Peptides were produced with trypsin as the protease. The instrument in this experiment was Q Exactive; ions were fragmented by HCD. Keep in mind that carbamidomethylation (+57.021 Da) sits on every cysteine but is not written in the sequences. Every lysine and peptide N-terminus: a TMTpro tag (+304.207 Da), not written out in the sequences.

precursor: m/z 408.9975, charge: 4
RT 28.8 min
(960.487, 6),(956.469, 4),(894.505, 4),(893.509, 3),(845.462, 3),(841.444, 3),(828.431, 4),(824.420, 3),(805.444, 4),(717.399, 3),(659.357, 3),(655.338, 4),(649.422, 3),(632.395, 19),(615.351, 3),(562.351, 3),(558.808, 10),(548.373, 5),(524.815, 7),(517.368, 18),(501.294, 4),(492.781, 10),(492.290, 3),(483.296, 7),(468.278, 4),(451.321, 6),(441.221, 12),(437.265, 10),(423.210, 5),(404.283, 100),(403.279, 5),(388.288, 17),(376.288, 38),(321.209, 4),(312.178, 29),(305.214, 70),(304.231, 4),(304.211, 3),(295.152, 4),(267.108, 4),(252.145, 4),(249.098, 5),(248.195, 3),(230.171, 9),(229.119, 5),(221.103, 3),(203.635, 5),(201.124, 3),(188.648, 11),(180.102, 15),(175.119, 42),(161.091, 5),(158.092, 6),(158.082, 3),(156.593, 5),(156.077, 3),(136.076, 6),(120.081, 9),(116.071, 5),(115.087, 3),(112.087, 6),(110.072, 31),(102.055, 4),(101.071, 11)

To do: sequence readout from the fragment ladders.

For the precursor at m/z 408.9975 in charge state 4+, the neutral mass is 1631.961 Da.

Reading the y ions from the C-terminus, with water plus a proton (19.018) as the start:
y1 175.119: +156.101 = R
y2 312.178: +137.059 = H
y3 441.221: +129.043 = E
The last y ion falls 1191.75 short of MH+, which corresponds to an open gap

With a proton (1.007) as the starting point, the b ladder from the N-terminus reads:
b1 404.283: +403.276 = V with the terminal +304.21
b2 517.368: +113.085 = L/I
b3 632.395: +115.027 = D

Between the cleavages of b 632.395 and y 441.221, by the precursor mass: 560.36 = tentatively K(+304.21) + Q, order unknown

Combined: VLD{560.36}EHR. These steps give only the mass of each gap. I and L are not distinguished.

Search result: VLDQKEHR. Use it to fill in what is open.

- QK[TMTpro]: calculated 560.361, observed 560.36
Whole peptide: calculated 1631.960 Da, measured 1631.961.

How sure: almost certain, 99%
What each peak is: 101.071 -> imm. Q, 102.055 -> imm. E, 110.072 -> imm. H, 112.087 -> imm. R-NH3, 156.593 -> y2²⁺, 158.092 -> y1-NH3, 175.119 -> y1, 201.124 -> internal LD-CO, 229.119 -> internal LD, 249.098 -> internal EH-H2O, 267.108 -> internal EH, 295.152 -> y2-NH3, 305.214 -> tag ion, 312.178 -> y2, 376.288 -> a1, 404.283 -> b1, 423.210 -> y3-H2O, 437.265 -> y4²⁺, 441.221 -> y3, 492.290 -> y5-H2O²⁺, 492.781 -> y5-NH3²⁺, 501.294 -> y5²⁺, 517.368 -> b2, 558.808 -> y6²⁺, 562.351 -> internal KE, 615.351 -> y7²⁺, 632.395 -> b3